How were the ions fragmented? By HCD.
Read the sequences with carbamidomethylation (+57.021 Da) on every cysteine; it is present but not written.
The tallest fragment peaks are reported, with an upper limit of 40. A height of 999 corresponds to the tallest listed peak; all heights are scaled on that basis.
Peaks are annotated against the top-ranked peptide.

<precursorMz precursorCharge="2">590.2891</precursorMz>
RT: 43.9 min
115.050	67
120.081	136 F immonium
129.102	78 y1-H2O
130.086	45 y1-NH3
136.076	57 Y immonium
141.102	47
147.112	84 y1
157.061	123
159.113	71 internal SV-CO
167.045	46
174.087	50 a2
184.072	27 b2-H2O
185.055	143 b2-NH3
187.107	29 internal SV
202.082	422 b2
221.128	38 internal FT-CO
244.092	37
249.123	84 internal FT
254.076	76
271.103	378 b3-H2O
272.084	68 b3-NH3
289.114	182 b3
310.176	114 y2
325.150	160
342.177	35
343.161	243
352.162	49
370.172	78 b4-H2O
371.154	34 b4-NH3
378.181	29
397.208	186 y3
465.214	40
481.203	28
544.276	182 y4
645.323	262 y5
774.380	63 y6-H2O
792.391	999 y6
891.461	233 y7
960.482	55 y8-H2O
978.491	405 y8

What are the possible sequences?
SNSVFTFSYK
Estimated probability: 99%

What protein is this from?
3 beta-hydroxysteroid dehydrogenase/Delta 5-->4-isomerase type 1 (HSD3B1, P14060), residues 323 to 332 (not unique: other genes encoding it, 1).

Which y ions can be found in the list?
y1, y2, y3, y4, y5, y6, y7 and y8.